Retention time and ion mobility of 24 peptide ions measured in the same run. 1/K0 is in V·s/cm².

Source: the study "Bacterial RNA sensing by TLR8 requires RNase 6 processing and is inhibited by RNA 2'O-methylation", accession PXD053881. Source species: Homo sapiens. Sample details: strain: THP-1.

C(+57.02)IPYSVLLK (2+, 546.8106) RT 63.6 min; 1/K0 = 0.932
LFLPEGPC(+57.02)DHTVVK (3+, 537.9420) RT 48.8 min; 1/K0 = 0.806
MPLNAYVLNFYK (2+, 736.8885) RT 80.5 min; 1/K0 = 1.043
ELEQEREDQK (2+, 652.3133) RT 7.0 min; 1/K0 = 0.938
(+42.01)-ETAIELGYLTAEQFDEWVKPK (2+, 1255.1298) RT 91.7 min; 1/K0 = 1.419
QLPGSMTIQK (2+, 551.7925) RT 29.7 min; 1/K0 = 0.881
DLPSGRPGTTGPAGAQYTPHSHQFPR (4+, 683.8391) RT 31.7 min; 1/K0 = 0.942
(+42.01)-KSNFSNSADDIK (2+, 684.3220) RT 15.5 min; 1/K0 = 1.004
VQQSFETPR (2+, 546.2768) RT 15.7 min; 1/K0 = 0.876
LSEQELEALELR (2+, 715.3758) RT 66.8 min; 1/K0 = 0.990
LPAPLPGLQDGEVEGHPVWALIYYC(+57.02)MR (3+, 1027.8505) RT 90.0 min; 1/K0 = 1.081
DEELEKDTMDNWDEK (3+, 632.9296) RT 44.0 min; 1/K0 = 0.839
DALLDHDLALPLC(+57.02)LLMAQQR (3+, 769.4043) RT 92.0 min; 1/K0 = 0.930
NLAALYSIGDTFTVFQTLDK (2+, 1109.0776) RT 92.7 min; 1/K0 = 1.228
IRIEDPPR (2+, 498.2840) RT 13.8 min; 1/K0 = 0.835
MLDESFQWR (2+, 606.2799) RT 60.2 min; 1/K0 = 0.922
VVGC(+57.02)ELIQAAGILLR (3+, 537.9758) RT 89.0 min; 1/K0 = 0.829
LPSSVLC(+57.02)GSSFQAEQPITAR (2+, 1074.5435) RT 65.8 min; 1/K0 = 1.189
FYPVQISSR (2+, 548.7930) RT 43.8 min; 1/K0 = 0.879
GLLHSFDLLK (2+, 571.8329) RT 66.4 min; 1/K0 = 0.944
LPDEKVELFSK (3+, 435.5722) RT 44.1 min; 1/K0 = 0.757
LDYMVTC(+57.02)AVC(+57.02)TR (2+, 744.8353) RT 50.7 min; 1/K0 = 0.997
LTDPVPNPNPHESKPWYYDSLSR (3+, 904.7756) RT 57.8 min; 1/K0 = 0.974
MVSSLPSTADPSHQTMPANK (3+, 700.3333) RT 33.6 min; 1/K0 = 0.874